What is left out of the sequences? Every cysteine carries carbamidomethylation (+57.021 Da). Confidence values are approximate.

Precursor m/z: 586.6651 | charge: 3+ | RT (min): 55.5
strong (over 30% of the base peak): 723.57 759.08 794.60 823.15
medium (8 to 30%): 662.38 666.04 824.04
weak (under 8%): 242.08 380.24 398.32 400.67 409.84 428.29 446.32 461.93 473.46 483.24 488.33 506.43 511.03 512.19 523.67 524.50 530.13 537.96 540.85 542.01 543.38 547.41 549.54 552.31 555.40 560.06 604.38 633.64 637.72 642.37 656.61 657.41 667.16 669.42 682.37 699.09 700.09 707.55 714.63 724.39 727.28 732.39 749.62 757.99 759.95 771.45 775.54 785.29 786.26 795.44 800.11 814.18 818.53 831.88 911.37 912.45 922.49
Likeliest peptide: IGAADGDLVTLGTTIGRK, probability 99%
Mods: none | Chemical formula: C75H132N22O26 | Monoisotopic mass: 1756.9683 Da | Measured neutral mass: 1756.973 Da | Order not shown by the fragments: G6-L11, G12-T14, I15-K18
Peak identities: 242.08 (b3) | 428.29 (b5) | 473.46 (y4) | 666.04 (y13 2+) | 723.57 (y14 2+) | 732.39 (y7) | 759.08 (y15 2+) | 794.60 (y16 2+) | 823.15 (y17 2+)

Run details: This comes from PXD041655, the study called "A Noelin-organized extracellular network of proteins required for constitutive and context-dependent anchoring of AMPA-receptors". Species in the dataset: Mus musculus and Rattus norvegicus. Experimental condition: method: Orbitrap Elite, nanoLC-MS/MS, CID top-10, positive; genotype: Noelin-1 knockout; treatment: affinity purification with anti-Noelin-1 antibody (commercial). The proteins were cleaved with trypsin. Fragmentation mode: CID. The fragment scans are low resolution (about ±0.5 m/z).